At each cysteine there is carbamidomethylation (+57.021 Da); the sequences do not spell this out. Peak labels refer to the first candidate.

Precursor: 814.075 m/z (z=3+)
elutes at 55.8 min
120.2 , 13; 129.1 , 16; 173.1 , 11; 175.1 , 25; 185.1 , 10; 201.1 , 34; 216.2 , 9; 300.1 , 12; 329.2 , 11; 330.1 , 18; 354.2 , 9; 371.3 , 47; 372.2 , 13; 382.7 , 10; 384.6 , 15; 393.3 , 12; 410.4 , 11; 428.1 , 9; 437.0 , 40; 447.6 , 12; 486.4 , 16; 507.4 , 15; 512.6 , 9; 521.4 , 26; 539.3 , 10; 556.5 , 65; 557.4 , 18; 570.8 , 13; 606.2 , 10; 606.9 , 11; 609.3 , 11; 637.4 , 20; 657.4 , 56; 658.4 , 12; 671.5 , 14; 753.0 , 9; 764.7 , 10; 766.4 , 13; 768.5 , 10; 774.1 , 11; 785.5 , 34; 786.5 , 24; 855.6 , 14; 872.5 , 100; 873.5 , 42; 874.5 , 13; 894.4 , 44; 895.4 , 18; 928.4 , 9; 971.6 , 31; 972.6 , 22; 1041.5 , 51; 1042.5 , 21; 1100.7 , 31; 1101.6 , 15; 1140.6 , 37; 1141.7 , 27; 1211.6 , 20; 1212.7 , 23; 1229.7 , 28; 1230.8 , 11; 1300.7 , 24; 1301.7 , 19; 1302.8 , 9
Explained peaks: 175.1 [y1 +R] | 371.3 [y3 +PV] | 556.5 [y5 +GK] | 657.4 [y6 +T] | 785.5 [y7 +Q] | 393.3 [y7^2+] | 872.5 [y8 +S] | 437.0 [y8^2+] | 971.6 [y9 +V] | 486.4 [y9^2+] | 1100.7 [y10 +E] | 1229.7 [y11 +E] | 1300.7 [y12 +A] | 774.1 [y14^2+ +FV] | 753.0 [y20^3+] | 185.1 [b2 +LA] | 300.1 [b3 +D] | 637.4 [b6 +EHA] | 766.4 [b7 +E] | 894.4 [b8 +Q] | 1041.5 [b9 +F] | 521.4 [b9^2+] | 1140.6 [b10 +V] | 570.8 [b10^2+] | 1211.6 [b11 +A] | 354.2 [y3-NH3] | 768.5 [y7-NH3] | 1212.7 [y11-NH3] | 609.3 [a6] | 120.2 [immonium F] | 372.2 [y3 iso1] | 557.4 [y5 iso1] | 658.4 [y6 iso1] | 873.5 [y8 iso1] | 895.4 [b8 iso1] | 972.6 [y9 iso1] | 1042.5 [b9 iso1] | 1101.6 [y10 iso1] | 1141.7 [b10 iso1] | 1230.8 [y11 iso1] | 1301.7 [y12 iso1]
Peptide matches:
1) LADEHAEQFVAEEVSQTGKPVR 99%
Chemical formula: C105H166N30O37
Monoisotopic mass: 2439.2030 Da
Share of listed intensity explained: 78%
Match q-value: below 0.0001
Order taken from the database: L1-A2, E4-A6, G18-K19, P20-V21

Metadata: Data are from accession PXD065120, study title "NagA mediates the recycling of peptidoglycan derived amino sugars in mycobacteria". Species of origin: Mycolicibacterium smegmatis. Recorded for this sample: material: whole cells; medium: Middlebrook 7H9; time: mid-exponential phase (OD600 0.8); genotype: wild type. Proteins were digested with trypsin. Instrument of acquisition: Orbitrap Fusion. The fragment scans are low resolution (about ±0.5 m/z).